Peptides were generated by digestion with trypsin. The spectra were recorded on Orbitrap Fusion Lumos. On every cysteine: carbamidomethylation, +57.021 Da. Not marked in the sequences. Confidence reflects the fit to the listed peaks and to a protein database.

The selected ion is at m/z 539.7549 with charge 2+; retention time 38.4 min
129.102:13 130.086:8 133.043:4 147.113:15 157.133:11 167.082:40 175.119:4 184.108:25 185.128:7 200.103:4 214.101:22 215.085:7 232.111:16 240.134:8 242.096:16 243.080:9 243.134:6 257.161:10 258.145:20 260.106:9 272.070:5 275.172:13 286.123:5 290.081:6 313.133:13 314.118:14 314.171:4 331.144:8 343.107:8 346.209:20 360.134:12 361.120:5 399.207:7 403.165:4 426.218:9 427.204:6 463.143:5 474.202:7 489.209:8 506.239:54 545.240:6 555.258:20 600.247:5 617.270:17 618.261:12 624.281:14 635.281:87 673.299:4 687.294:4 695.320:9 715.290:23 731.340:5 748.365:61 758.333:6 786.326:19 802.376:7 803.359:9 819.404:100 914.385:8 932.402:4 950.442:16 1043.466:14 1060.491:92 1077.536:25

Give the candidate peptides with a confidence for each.
QMALECAQK, 99%

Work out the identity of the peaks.
mz,ion
129.102,y1-18
130.086,y1-17
133.043,immonium C(cam)
147.113,y1
157.133,AL-28 internal
185.128,AL internal
200.103,AQ internal
232.111,a2
242.096,b2-18
243.080,b2-17
243.134,LE internal
257.161,y2-18
258.145,y2-17
260.106,b2
272.070,EC-18 internal
275.172,y2
290.081,EC internal
313.133,b3-18
314.118,b3-17
314.171,ALE internal
331.144,b3
343.107,ECA-18 internal
346.209,y3
360.134,CAQ internal
361.120,ECA internal
403.165,LEC internal
426.218,b4-18
427.204,b4-17
474.202,ALEC internal
489.209,y4-17
506.239,y4
555.258,b5-18
617.270,y5-18
618.261,y5-17
635.281,y5
715.290,b6-18
731.340,y6-17
748.365,y6
786.326,b7-18
802.376,y7-17
819.404,y7
914.385,b8-18
932.402,b8
950.442,y8